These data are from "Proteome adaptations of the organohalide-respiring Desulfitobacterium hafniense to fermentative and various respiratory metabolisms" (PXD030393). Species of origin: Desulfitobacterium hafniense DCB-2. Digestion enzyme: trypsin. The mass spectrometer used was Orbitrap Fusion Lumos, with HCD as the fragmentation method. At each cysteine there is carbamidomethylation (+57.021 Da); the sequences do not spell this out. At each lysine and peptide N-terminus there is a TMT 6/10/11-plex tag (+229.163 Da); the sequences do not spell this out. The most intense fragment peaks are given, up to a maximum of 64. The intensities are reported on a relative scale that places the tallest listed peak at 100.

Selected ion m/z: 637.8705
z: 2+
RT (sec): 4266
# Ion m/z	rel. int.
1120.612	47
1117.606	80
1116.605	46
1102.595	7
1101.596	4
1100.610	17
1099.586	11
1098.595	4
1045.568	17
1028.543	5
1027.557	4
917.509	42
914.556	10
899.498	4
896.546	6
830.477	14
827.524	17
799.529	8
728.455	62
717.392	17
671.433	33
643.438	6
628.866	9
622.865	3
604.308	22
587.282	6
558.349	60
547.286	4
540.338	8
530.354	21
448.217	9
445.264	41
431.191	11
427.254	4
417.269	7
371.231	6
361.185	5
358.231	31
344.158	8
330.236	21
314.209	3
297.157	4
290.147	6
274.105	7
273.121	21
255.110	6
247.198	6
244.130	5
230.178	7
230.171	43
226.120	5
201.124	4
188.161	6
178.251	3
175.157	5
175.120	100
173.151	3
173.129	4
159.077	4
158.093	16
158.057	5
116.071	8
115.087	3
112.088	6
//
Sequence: QSLIGVSADR
Reliability: 99%
Mods: only the fixed ones
Mass error: +5.6 ppm
Explained intensity: 70%
Bond coverage: 9 of 9
Organism: Desulfitobacterium hafniense
Measured neutral mass: 1273.726 Da
Order not fixed by the main ion series: none
Peak annotations:
R-NH3 immonium: 112.09
y(1)-NH3: 158.09
internal SA: 159.08
internal SL-CO: 173.13
y(1): 175.12
internal SL: 201.12
internal GVS-H2O: 226.12
tag ion: 230.17
internal GVS: 244.13
y(2)-NH3: 273.12
internal SAD: 274.11
y(2): 290.15
internal SLI: 314.21
a(1): 330.24
y(3)-NH3: 344.16
b(1): 358.23
y(3): 361.19
internal SLIG: 371.23
a(2): 417.27
b(2)-H2O: 427.25
y(4)-NH3: 431.19
b(2): 445.26
y(4): 448.22
a(3): 530.35
b(3)-H2O: 540.34
y(5): 547.29
b(3): 558.35
y(6)-NH3: 587.28
y(6): 604.31
precursor-H2O^2: 628.87
a(4): 643.44
b(4): 671.43
y(7): 717.39
b(5): 728.46
a(6): 799.53
b(6): 827.52
y(8): 830.48
b(7)-H2O: 896.55
y(9)-H2O: 899.50
b(7): 914.56
y(9): 917.51